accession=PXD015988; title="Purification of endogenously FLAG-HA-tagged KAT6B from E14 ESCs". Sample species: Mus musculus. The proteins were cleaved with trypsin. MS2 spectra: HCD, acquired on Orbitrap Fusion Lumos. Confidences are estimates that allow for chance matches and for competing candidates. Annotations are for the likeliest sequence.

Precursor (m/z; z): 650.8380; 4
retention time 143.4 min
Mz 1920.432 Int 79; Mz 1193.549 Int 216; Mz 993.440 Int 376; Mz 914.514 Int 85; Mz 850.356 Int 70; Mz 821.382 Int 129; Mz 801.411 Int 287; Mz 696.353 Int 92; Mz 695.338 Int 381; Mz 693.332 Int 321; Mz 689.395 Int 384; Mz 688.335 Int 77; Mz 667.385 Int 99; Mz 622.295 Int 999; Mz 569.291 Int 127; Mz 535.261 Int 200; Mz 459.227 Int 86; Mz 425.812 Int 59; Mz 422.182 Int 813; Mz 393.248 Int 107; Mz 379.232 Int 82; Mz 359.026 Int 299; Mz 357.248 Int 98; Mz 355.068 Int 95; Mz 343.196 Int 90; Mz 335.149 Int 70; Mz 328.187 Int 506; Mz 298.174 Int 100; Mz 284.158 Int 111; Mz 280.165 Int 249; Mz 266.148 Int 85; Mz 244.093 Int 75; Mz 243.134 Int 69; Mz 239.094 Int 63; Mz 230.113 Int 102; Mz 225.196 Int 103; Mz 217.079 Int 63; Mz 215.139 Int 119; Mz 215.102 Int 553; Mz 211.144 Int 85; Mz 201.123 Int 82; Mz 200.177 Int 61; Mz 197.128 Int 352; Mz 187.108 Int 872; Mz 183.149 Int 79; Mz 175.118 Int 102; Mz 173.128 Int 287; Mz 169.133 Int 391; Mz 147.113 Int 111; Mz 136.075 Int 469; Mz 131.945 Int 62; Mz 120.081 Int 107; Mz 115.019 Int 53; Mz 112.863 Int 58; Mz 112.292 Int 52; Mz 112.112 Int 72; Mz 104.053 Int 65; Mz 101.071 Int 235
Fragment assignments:
175.118,y1
335.149,y2
422.182,y3
535.261,y4
622.295,y5
693.332,y6
821.382,y7
993.440,y9
1193.549,y11
695.338,y13^2
215.102,b2
328.187,b3
459.227,b4
688.335,b6
801.411,b7
187.108,a2
169.133,int(PV-CO)
173.128,int(LS-CO)
183.149,int(IP-CO)
197.128,int(PV)
201.123,int(LS)
211.144,int(IP)
230.113,int(TQ)
244.093,int(DQ)
266.148,int(PVS-H2O)
280.165,int(PLS-H2O)
284.158,int(PVS)
298.174,int(PLS)
343.196,int(TQI)
569.291,int(PVSLGD)
101.071,Imm-Q
104.053,Imm-M
Sequence: DVLMTQIPLSLPVSLGDQASISC(+57.02)R
Match confidence: 99%
Mods: carbamidomethylation on C23
Formula: C111H190N30O37S2
Calculated mass: 2599.3350 Da
Error: -4.6 ppm
Explained intensity: 74%
Backbone bonds with an ion: 15 of 23
Neutral mass: 2599.323 Da
Peptide ends: one end was not made by the enzyme
Order not fixed by the main ion series: D1-V2, T5-Q6, P8-L11, P12-V13, S14-L15, G16-D17